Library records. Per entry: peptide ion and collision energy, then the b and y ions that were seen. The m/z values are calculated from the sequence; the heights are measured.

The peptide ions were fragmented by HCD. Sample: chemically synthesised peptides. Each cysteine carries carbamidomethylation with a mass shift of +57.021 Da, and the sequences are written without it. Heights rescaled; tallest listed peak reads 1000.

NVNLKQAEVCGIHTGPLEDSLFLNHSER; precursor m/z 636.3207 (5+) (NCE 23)
175.119/88 = y1
214.119/709 = b2
264.630/47 = y4^2+
304.162/29 = y2
321.651/55 = y5^2+
328.162/154 = b3
349.203/28 = b6^2+
378.193/90 = y6^2+
384.722/24 = b7^2+
391.194/76 = y3
441.246/114 = b4
449.243/64 = b8^2+
451.728/260 = y7^2+
498.777/45 = b9^2+
508.270/78 = y8^2+
519.595/47 = y13^3+
528.253/141 = y4
551.786/249 = y9^2+
569.341/38 = b5
609.299/324 = y10^2+
617.971/156 = y16^3+
642.295/337 = y5
673.820/198 = y11^2+
674.673/278 = y18^3+
697.399/75 = b6
728.016/1000 = y19^3+
730.362/85 = y12^2+
732.375/49 = b13^2+
755.379/337 = y6
759.383/40 = b21^3+
761.039/760 = y20^3+
768.436/127 = b7
778.889/132 = y13^2+
804.053/271 = y21^3+
807.400/205 = y14^2+
808.406/65 = b22^3+
811.409/102 = b15^2+
827.732/366 = y22^3+
857.923/172 = y15^2+
870.419/285 = y23^3+
897.479/184 = b8
902.448/258 = y7
913.117/89 = y24^3+
916.478/64 = b17^2+
926.453/189 = y16^2+
996.547/32 = b9
1011.506/40 = y18^2+
1082.029/46 = b20^2+
1091.521/27 = y19^2+
1141.055/24 = y20^2+
1217.591/26 = y10

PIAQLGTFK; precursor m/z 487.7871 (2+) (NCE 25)
147.113/241 = y1
211.144/659 = b2
282.181/114 = b3
294.181/50 = y2
395.229/19 = y3
410.240/57 = b4
439.261/21 = y8^2+
452.250/94 = y4
523.324/35 = b5
565.334/78 = y5
681.393/14 = b7
693.393/99 = y6
764.430/1000 = y7
828.461/13 = b8
877.514/203 = y8

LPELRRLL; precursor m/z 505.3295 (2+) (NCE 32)
132.102/23 = y1
211.144/21 = b2
245.186/7 = y2
279.198/27 = y4^2+
335.740/171 = y5^2+
340.187/24 = b3
383.240/62 = b6^2+
400.261/22 = y6^2+
401.287/20 = y3
439.782/40 = b7^2+
448.787/1000 = y7^2+
453.271/4 = b4
557.388/7 = y4
609.372/10 = b5
670.472/11 = y5
765.473/8 = b6
799.515/13 = y6
896.568/27 = y7

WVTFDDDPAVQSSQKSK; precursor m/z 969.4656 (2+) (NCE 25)
234.145/78 = y2
286.155/218 = b2
362.240/29 = y3
387.203/132 = b3
530.293/73 = y10^2+
577.330/35 = y5
649.298/88 = b5
664.362/134 = y6
764.325/74 = b6
776.368/160 = y14^2+
792.421/179 = y7
826.892/1000 = y15^2+
876.426/102 = y16^2+
879.352/354 = b7
891.489/44 = y8
896.413/25 = b16^2+
1059.579/935 = y10
1146.510/33 = b10
1174.606/207 = y11
1289.633/152 = y12
1404.660/188 = y13
1551.729/158 = y14
1652.776/269 = y15